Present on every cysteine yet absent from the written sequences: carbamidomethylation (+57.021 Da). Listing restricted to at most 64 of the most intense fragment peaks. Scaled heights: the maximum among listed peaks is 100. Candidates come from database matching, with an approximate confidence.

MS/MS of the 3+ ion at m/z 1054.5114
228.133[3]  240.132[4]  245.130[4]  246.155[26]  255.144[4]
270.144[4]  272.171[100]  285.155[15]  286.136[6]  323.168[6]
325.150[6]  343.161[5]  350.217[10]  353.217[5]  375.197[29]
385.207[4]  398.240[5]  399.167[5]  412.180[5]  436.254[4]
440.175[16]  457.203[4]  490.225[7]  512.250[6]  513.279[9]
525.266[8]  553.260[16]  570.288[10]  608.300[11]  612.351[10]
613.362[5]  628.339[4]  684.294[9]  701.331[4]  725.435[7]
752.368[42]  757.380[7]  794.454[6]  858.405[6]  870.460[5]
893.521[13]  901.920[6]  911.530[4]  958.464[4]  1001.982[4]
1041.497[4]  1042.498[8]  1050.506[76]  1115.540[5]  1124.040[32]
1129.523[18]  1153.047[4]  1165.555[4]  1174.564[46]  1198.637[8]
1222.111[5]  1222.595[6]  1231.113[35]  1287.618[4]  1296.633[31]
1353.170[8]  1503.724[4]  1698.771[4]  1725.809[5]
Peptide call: GDLGNLMLTFPSLSPDAFRPWINEDEAR - confident, 99%
PTMs: none; Calculated monoisotopic mass: 3160.5288 Da; Bonds covered: 17 of 27; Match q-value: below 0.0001; Stretches of unproven order: G1-L3, P15-D16, A17-R19, P20-E24, A27-R28
Assignments: int NL (228.13), int LM (245.13), y2 (246.16), int LGN (285.16), b3 (286.14), b4-H2O (325.15), b4 (343.16), y3 (375.20), int PSLS (385.21), int LGNL (398.24), b5-NH3 (440.18), b5 (457.20), y4 (490.23), b6-NH3 (553.26), b6 (570.29), b7-NH3 (684.29), b7 (701.33), y12^2+ (752.37), y14^2+ (858.41), y15^2+ (901.92), y16^2+ (958.46), y17^2+ (1001.98), y18-H2O^2+ (1041.50), y18^2+ (1050.51), y19^2+ (1124.04), y9 (1129.52), y20-H2O^2+ (1165.56), y20^2+ (1174.56), y21-H2O^2+ (1222.11), y21-NH3^2+ (1222.60), y21^2+ (1231.11), y22-H2O^2+ (1287.62), y22^2+ (1296.63), y23^2+ (1353.17), y12 (1503.72), y14-NH3 (1698.77)

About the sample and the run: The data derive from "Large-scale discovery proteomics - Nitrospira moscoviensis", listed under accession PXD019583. The sample derives from Nitrospira moscoviensis. enzyme=trypsin. Acquisition was done on Q Exactive.